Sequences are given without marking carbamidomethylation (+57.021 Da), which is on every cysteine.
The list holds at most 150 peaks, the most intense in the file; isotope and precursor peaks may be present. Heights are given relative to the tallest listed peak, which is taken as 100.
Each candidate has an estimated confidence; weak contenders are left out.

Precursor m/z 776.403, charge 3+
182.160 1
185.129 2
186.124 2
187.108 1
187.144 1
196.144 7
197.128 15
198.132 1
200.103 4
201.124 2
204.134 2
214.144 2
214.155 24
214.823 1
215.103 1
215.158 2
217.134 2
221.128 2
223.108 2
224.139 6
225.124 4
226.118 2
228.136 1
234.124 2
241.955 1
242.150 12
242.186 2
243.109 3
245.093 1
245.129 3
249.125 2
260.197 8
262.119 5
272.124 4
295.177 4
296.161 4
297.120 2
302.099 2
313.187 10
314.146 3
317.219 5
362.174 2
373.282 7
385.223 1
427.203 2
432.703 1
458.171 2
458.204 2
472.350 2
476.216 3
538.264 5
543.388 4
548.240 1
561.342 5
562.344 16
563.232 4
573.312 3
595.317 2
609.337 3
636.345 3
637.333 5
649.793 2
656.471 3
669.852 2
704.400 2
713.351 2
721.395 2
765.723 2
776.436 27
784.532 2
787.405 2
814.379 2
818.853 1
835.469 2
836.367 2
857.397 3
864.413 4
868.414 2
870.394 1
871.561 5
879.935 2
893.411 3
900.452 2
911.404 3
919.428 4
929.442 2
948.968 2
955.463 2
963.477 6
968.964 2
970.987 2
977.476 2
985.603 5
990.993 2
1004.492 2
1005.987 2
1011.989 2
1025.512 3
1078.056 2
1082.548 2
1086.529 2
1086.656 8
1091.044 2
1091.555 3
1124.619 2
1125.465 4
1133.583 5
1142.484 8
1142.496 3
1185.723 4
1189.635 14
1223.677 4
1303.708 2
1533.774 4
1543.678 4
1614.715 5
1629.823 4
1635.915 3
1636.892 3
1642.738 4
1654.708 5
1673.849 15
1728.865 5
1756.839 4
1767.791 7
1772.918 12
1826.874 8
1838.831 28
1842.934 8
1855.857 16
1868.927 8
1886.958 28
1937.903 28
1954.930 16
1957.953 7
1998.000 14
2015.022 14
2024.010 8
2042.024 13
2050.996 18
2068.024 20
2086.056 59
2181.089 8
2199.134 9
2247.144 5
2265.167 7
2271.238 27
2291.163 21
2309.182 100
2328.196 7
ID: QLAQNVTSFDVTNSQLAVLLK and a calcium ion in place of two protons (+37.947 Da), position not fixed by the fragments
ID confidence: probable, 90%
Organism: Saccharomyces cerevisiae
Observed mass: 2326.187 Da
Fragment assignments: 185.129 internal LA, 187.144 y3^2+, 200.103 internal AQ, 201.124 internal VT, 214.155 a2, 215.158 a2 isotope, 224.139 b2-H2O, 225.124 b2-NH3, 242.150 b2, 242.186 y2-H2O, 243.109 internal QN, 260.197 y2, 295.177 b3-H2O, 296.161 b3-NH3, 313.187 b3, 314.146 internal AQN, 373.282 y3, 472.350 y4, 538.264 b5-NH3, 543.388 y5, 636.345 b6-H2O, 637.333 b6-NH3, 656.471 y6, 669.852 y12^2+, 784.532 y7, 871.561 y8, 985.603 y9, 1086.656 y10, 1125.465 b10-NH3, 1142.484 b10, 1185.723 y11, 1543.678 b14, 1654.708 b15-NH3, 1673.849 y15, 1767.791 b16-NH3, 1772.918 y16, 1838.831 b17-NH3, 1855.857 b17, 1886.958 y17, 1937.903 b18-NH3, 1954.930 b18, 1998.000 y18-NH3, 2015.022 y18, 2050.996 b19-NH3, 2068.024 b19, 2086.056 y19, 2181.089 b20, 2199.134 y20

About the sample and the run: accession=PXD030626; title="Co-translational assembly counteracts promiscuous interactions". The sample was prepared from Saccharomyces cerevisiae. The sample: material: affinity pull-down eluate. Protein digestion was performed with trypsin. Spectrometer: Orbitrap Fusion Lumos. Where isotope peaks gave a fragment's charge, it was converted to its singly charged m/z.